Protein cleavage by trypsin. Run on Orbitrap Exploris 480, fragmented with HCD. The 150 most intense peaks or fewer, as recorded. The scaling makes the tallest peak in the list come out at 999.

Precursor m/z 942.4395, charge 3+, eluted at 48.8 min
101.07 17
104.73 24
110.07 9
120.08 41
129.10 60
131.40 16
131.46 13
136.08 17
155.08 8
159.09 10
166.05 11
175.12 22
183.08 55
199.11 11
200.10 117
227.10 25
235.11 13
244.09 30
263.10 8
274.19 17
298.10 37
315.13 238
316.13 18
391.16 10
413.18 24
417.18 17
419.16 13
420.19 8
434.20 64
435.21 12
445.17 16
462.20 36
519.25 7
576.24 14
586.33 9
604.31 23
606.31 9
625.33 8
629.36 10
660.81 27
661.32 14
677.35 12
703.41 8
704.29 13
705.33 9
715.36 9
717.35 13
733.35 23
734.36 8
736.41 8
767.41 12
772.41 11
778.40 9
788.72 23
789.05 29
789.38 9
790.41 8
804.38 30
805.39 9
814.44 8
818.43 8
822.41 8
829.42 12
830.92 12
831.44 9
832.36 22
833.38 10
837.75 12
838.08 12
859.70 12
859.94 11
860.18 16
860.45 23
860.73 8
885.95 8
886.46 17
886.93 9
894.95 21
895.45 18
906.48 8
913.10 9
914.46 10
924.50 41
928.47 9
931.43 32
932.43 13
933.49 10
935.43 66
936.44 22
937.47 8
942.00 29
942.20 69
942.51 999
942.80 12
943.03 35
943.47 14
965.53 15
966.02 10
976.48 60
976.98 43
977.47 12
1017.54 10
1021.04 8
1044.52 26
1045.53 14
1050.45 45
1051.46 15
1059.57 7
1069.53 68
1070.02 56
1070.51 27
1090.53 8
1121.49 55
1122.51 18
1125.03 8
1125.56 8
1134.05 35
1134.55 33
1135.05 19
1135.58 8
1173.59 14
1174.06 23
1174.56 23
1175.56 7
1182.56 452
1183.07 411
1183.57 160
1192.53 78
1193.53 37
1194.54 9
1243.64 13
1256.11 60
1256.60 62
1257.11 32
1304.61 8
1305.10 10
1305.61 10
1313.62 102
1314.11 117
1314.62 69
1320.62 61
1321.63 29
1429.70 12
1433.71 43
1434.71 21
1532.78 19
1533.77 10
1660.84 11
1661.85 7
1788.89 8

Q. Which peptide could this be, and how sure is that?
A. AQDFPEWYQQVIKAADMAENSEVR 90%

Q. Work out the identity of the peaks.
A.
101.07 immonium Q
120.08 immonium F
136.08 immonium Y
159.09 immonium W
175.12 y1+
183.08 b2-NH3+
199.11 int(PE-CO)
200.10 b2+
227.10 int(PE)
235.11 int(DF-CO)
244.09 int(QD)
263.10 int(DF)
274.19 y2+
298.10 b3-NH3+
315.13 b3+
316.13 b3+ isotope
391.16 int(QDF)
413.18 int(PEW)
420.19 int(YQQ)
434.20 a4+
435.21 a4+ isotope
445.17 b4-NH3+
462.20 b4+
519.25 int(YQQV)
604.31 y5+
660.81 y12++
661.32 y12++ isotope
717.35 y13++
733.35 y6+
734.36 y6+ isotope
804.38 y7+
805.39 y7+ isotope
822.41 y15-NH3++
830.92 y15++
832.36 int(PEWYQQ)
885.95 y16-H2O++
886.46 y16-H2O++ isotope
894.95 y16++
895.45 y16++ isotope
935.43 y8+
936.44 y8+ isotope
976.48 y17++
976.98 y17++ isotope
1050.45 y9+
1051.46 y9+ isotope
1069.53 y18++
1070.02 y18++ isotope
1070.51 y18++ 2nd isotope
1121.49 y10+
1125.03 y19-H2O++
1134.05 y19++
1134.55 y19++ isotope
1135.05 y19++ 2nd isotope
1174.06 y20-NH3++
1174.56 y20-NH3++ isotope
1182.56 y20++
1183.07 y20++ isotope
1183.57 y20++ 2nd isotope
1192.53 y11+
1193.53 y11+ isotope
1194.54 y11+ 2nd isotope
1256.11 y21++
1304.61 y22-H2O++
1305.10 y22-NH3++
1313.62 y22++
1314.11 y22++ isotope
1314.62 y22++ 2nd isotope
1320.62 y12+
1321.63 y12+ isotope
1433.71 y13+
1434.71 y13+ isotope
1532.78 y14+
1533.77 y14+ isotope
1660.84 y15+
1661.85 y15+ isotope
1788.89 y16+

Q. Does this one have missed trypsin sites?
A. Yes; the enzyme missed 1, after K13.

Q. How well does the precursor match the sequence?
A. Theoretical m/z 942.4448; mass error -5.6 ppm.

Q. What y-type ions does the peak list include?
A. y1, y2, y5, y6, y7, y8, y9, y10, y11, y12, y13, y14, y15, y16, y17, y18, y19, y20, y21 and y22.

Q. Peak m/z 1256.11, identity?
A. The signal at m/z 1256.11 is annotated y21++: the last 21 residues (FPEWYQQVIKAADMAENSEVR), charge 2+.